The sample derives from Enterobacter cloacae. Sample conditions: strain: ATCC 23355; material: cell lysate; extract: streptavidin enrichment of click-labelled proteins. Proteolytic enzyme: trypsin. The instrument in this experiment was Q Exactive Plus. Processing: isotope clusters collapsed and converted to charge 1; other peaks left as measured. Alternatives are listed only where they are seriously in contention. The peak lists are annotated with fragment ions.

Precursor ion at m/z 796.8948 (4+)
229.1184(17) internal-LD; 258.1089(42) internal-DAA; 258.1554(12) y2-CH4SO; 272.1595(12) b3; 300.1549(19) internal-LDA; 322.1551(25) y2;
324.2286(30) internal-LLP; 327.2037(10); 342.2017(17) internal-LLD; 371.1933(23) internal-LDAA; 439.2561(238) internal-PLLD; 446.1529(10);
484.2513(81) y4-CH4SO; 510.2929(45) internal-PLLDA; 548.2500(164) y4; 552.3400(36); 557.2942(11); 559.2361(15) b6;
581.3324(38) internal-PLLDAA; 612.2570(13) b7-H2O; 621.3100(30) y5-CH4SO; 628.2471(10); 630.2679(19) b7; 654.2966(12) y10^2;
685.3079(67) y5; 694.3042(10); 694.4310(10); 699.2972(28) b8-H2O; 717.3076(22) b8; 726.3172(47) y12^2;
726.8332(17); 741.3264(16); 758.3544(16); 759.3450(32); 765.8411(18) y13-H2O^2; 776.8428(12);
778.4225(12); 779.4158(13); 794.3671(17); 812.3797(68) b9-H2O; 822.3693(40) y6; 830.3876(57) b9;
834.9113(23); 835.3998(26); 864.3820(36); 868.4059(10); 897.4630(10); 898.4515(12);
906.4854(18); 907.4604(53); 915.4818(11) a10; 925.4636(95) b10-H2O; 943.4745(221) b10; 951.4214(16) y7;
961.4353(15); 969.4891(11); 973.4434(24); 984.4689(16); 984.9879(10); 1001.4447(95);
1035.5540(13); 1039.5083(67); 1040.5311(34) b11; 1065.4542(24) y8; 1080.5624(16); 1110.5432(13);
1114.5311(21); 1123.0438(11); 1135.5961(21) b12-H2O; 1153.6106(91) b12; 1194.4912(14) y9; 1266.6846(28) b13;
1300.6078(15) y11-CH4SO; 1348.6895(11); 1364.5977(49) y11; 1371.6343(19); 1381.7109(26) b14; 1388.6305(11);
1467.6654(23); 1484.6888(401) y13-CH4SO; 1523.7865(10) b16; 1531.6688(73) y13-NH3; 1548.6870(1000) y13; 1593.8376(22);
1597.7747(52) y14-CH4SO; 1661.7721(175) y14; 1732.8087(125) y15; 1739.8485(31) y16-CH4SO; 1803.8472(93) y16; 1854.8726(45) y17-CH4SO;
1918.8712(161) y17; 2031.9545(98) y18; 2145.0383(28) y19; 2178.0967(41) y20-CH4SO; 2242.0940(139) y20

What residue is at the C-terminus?
Residue: arginine (R).

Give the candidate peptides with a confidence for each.
ALSDN[Deamidated]GASLLPLLDAALPSGIENEHHPEM[Oxidation]R (confidence 0.95)

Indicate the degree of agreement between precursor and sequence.
Calculation gives m/z 796.8949, hence an error of -0.2 ppm.